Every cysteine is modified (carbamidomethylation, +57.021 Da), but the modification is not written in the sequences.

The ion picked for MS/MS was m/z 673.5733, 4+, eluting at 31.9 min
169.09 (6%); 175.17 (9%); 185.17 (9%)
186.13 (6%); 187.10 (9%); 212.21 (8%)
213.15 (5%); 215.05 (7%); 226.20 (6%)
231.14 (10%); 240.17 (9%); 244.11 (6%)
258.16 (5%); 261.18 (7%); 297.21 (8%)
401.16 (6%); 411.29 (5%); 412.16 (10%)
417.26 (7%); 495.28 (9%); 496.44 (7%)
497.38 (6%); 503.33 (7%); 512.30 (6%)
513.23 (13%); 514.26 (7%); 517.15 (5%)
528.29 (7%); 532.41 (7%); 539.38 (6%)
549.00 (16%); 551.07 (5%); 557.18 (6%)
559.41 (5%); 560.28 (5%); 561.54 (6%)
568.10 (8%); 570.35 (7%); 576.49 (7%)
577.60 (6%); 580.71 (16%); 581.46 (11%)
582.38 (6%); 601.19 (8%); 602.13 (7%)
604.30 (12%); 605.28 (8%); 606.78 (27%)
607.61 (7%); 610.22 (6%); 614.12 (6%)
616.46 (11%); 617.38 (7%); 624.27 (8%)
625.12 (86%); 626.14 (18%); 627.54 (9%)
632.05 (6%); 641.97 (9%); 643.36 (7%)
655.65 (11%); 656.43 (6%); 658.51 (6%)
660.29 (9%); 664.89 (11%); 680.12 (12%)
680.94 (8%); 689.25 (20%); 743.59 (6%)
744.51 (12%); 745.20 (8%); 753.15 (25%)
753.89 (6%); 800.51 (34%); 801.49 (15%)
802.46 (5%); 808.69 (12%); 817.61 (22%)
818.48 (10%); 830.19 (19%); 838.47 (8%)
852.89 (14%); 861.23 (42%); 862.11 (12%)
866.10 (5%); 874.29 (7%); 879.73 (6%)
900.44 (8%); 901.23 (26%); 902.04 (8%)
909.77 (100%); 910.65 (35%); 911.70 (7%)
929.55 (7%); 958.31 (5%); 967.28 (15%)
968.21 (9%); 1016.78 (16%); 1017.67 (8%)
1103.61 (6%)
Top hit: EGAGDTEVDPSEQQPQQHNLSLRR
Confidence in the match: confident, 99%
Elemental formula: C109H175N37O43
Mass error: -0.1 ppm
Bond coverage: 9 of 23
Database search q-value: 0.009
From protein: Death-inducer obliterator 1 (Dido1, Q8C9B9)
Protein positions: 38-61
Taxon: Mus musculus
Precursor neutral mass: 2690.264 Da
Residues the ladder does not order: E1-G2, G4-E7, V8-D9, P15-R23
Peak labels: 169.09 b2-H2O; 175.17 y1; 187.10 b2; 240.17 b3-H2O; 258.16 b3; 412.16 b5-H2O; 513.23 b6-H2O or y4-H2O; 606.78 y15³⁺; 625.12 y10²⁺; 660.29 b7; 753.15 y12²⁺; 817.61 y13²⁺; 861.23 y14²⁺; 874.29 b9; 909.77 y15²⁺; 967.28 y16²⁺ or b18²⁺; 1016.78 y17²⁺

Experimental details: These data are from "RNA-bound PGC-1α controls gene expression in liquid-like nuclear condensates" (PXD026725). Species: Mus musculus. The study asks how the C-terminal domain of the transcriptional coactivator PGC-1α binds RNA and assembles protein complexes in muscle cells. Recombinant His-tagged PGC-1α CTD was used to pull down interacting proteins from C2C12 myotube nuclear extracts, with or without RNase treatment, against no-bait controls; TMT proteomics was also performed. Protease: trypsin. Expect fragment mass errors of up to 0.5 m/z.